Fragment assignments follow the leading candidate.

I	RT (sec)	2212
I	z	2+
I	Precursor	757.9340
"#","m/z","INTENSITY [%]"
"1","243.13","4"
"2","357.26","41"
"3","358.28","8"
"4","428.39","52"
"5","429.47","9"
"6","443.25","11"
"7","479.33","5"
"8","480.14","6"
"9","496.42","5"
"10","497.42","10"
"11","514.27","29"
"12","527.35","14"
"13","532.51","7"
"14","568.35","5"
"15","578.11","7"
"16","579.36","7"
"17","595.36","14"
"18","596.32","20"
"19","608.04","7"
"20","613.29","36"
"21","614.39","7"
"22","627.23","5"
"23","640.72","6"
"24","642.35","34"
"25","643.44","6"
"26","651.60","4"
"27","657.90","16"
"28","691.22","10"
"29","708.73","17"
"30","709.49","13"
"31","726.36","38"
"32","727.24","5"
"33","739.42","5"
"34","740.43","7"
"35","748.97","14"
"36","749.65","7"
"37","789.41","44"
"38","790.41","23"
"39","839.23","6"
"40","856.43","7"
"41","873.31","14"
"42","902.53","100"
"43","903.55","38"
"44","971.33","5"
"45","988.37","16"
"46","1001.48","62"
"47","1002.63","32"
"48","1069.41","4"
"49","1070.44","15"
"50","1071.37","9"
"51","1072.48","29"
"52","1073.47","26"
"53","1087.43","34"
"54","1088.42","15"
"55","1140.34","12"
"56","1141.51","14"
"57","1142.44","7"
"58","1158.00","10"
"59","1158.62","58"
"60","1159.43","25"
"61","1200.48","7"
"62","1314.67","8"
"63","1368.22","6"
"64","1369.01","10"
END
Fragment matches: 902.53 = y8, 1001.48 = y9, 1158.62 = b11, 428.39 = y4, 789.41 = y7, 357.26 = y3, 903.55 = y8 iso1, 726.36 = b7, 613.29 = b6, 642.35 = y6, 1087.43 = b10, 1002.63 = y9 iso1, 514.27 = b5, 1072.48 = y10, 1159.43 = b11 iso1, 790.41 = y7 iso1, 596.32 = b6-NH3, 708.73 = y13++, 657.90 = y12++, 988.37 = b9, 1088.42 = b10 iso1, 1070.44 = b10-NH3, 748.97 = parent-H2O++, 873.31 = b8, 527.35 = y5, 595.36 = b6-H2O, 1141.51 = b11-NH3, 443.25 = b4, 1071.37 = b10-NH3 iso1, 429.47 = y4 iso1, 1314.67 = y12, 358.28 = y3 iso1, 614.39 = b6 iso1, 856.43 = b8-NH3, 1200.48 = y11, 1142.44 = b11-NH3 iso1, 643.44 = y6 iso1, 727.24 = b7 iso1, 971.33 = b9-NH3, 243.13 = y2-NH3, 1069.41 = b10-H2O
Possible peptides:
- VTNQAVIFDVAPIK (0.99)
Mods: none
Formula: C70H115N17O20
Bond coverage: 11 of 13
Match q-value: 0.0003
Source protein: HAMP domain-containing protein (FXB42_02620, A0A5D0WW27)
Order not shown by the fragments: P12-K14

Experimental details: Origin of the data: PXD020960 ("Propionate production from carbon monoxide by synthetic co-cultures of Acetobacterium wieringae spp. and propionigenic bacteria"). Species listed for the study: Acetobacterium wieringae and Anaerotignum neopropionicum DSM 3847. Sample details: strain: Acetobacterium wieringae strain JM + Anaerotignum neopropionicum DSM 3847; material: cell pellet; treatment: carbon monoxide with 20 mM acetate; medium: basal medium with 1 mM formate, 0.1 g/L yeast extract, 20 mM acetate, CO/N2/CO2 (50:30:20) headspace; time: day 4; extract: SDS lysate, in-gel trypsin digest; fraction: gel slice 1. Protease for the digest: trypsin. The measurements used LTQ Orbitrap as the mass spectrometer and CID for fragmentation. Fragment tolerance: 0.5 m/z.